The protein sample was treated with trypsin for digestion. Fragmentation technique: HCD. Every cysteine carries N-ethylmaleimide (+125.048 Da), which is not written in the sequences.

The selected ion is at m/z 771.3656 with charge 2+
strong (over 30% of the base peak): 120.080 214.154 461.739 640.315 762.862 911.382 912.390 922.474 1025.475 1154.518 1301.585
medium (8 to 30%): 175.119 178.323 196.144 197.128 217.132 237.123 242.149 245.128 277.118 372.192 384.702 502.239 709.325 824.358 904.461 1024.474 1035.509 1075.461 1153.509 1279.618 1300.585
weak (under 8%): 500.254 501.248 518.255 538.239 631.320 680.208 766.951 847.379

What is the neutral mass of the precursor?
Mass (neutral) 1540.717 Da, computed as (m/z − 1.00728) × 2.

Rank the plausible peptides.
QLFELSDGSFNER (almost certain)

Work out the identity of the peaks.
- 120.080: F immonium
- 175.119: y1
- 214.154: a2
- 242.149: b2
- 277.118: FE internal
- 372.192: b3-NH3
- 500.254: b4-H2O
- 518.255: b4
- 709.325: y6
- 824.358: y7
- 911.382: y8
- 1024.474: y9
- 1025.475: y9 isotope
- 1153.509: y10
- 1300.585: y11

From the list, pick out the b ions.
b2 and b4.

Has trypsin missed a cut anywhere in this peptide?
None present.